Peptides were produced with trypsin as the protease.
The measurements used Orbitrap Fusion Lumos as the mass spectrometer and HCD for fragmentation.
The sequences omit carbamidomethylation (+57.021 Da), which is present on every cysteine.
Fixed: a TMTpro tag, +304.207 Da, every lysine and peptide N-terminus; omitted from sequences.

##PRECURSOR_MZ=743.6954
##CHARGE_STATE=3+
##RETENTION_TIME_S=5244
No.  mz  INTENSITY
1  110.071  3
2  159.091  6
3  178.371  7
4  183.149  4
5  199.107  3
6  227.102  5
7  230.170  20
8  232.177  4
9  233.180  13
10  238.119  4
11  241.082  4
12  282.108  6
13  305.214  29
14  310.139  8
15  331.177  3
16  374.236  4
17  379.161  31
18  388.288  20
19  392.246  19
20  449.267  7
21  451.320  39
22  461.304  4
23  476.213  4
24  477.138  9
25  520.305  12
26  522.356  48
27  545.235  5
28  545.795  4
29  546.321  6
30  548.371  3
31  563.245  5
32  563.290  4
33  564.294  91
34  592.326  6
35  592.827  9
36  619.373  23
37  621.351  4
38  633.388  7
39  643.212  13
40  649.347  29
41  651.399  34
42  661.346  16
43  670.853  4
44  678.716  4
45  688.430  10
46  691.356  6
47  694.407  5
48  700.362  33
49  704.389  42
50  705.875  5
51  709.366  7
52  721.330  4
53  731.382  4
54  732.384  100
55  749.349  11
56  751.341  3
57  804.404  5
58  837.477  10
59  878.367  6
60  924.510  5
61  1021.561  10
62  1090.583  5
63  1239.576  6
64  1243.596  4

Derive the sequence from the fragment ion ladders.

With a charge of 3+, the precursor at m/z 743.6954 amounts to 2228.064 Da as a neutral molecule.

The y series goes from the C-terminus, and its starting value is water plus a proton (19.018):
y1 451.320: +432.302 = K(+304.21)
y2 522.356: +71.036 = A
y3 651.399: +129.043 = E
y4 837.477: +186.078 = W
y5 924.510: +87.033 = S
y6 1021.561: +97.051 = P
Between the last y ion and the whole peptide (MH+): 1207.51 = a gap of unknown composition

In the b series, reading runs from the N-terminus and begins at a proton (1.007):
b1 392.246: +391.239 = S with the terminal +304.21
b2 449.267: +57.021 = G
b3 564.294: +115.027 = D
b4 661.346: +97.052 = P
b5 732.384: +71.038 = A

Across the two ladders, b 732.384 to the complement of y 1021.561: 476.13 = a gap of unknown composition

Result: SGDPA[476.13 Da]PSWEAK, incomplete where a mass is shown.

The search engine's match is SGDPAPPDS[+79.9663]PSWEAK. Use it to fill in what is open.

476.13 Da is PPDS[+79.9663], whose residues add up to 476.131.
Calculated mass 2228.065 Da; observed 2228.064 Da.

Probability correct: 0.99
Peak annotations: 732.384 (b5), 564.294 (b3), 522.356 (y2), 704.389 (a5), 451.320 (y1), 651.399 (y3), 700.362 (y10-98^2), 305.214 (cleaved tag), 392.246 (b1), 661.346 (b4), 749.349 (y10^2), 837.477 (y4), 1021.561 (y6), 477.138 (internal PPDS[+79.9663]), 310.139 (internal PPD), 449.267 (b2), 633.388 (y3-18), 159.091 (immonium W), 924.510 (y5), 1090.583 (y7-98), 545.795 (y7-98^2)